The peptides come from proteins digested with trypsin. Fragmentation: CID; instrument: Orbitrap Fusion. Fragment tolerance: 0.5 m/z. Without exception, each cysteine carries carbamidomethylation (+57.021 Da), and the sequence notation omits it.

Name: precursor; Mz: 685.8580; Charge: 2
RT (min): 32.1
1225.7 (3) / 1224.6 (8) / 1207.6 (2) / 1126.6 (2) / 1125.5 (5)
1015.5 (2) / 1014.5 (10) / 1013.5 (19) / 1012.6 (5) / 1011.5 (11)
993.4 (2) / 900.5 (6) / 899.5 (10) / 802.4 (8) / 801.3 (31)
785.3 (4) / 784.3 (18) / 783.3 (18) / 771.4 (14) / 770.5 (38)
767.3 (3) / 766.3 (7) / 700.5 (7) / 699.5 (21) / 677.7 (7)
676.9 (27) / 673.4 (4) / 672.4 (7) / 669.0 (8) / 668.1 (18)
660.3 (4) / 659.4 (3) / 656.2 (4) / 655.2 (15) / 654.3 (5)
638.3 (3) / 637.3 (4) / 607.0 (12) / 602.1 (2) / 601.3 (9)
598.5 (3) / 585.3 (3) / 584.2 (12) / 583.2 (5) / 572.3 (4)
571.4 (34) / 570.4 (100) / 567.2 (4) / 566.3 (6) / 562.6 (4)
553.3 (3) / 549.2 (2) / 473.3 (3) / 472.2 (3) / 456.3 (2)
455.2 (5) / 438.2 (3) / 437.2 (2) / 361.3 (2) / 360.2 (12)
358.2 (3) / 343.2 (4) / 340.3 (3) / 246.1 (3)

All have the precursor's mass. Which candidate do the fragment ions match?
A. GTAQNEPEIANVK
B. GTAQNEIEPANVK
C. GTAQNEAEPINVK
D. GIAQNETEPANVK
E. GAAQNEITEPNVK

Select C (GTAQNEAEPINVK). The b and y ion matches total 14 for A, 13 for B, 17 for C, 5 for D and 7 for E.

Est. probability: 99%
Peaks accounted for:
| m/z | ion |
|---|---|
| 246.1 | y2 |
| 360.2 | y3 |
| 473.3 | y4 |
| 570.4 | y5 |
| 699.5 | y6 |
| 770.5 | y7 |
| 899.5 | y8 |
| 1013.5 | y9 |
| 607.0 | y11^2+ |
| 358.2 | b4 |
| 472.2 | b5 |
| 601.3 | b6 |
| 672.4 | b7 |
| 801.3 | b8 |
| 1011.5 | b10 |
| 1125.5 | b11 |
| 1224.6 | b12 |
| 343.2 | y3-NH3 |
| 553.3 | y5-NH3 |
| 340.3 | b4-H2O |
| 455.2 | b5-NH3 |
| 583.2 | b6-H2O |
| 584.2 | b6-NH3 |
| 654.3 | b7-H2O |
| 783.3 | b8-H2O |
| 784.3 | b8-NH3 |
| 993.4 | b10-H2O |
| 1207.6 | b12-NH3 |
| 676.9 | precursor-H2O^2+ |
| 361.3 | y3 isotope |
| 571.4 | y5 isotope |
| 585.3 | b6-NH3 isotope |
| 602.1 | b6 isotope |
| 673.4 | b7 isotope |
| 700.5 | y6 isotope |
| 771.4 | y7 isotope |
| 785.3 | b8-NH3 isotope |
| 802.4 | b8 isotope |
| 900.5 | y8 isotope |
| 1012.6 | b10 isotope |
| 1014.5 | y9 isotope |
| 1126.6 | b11 isotope |
| 1225.7 | b12 isotope |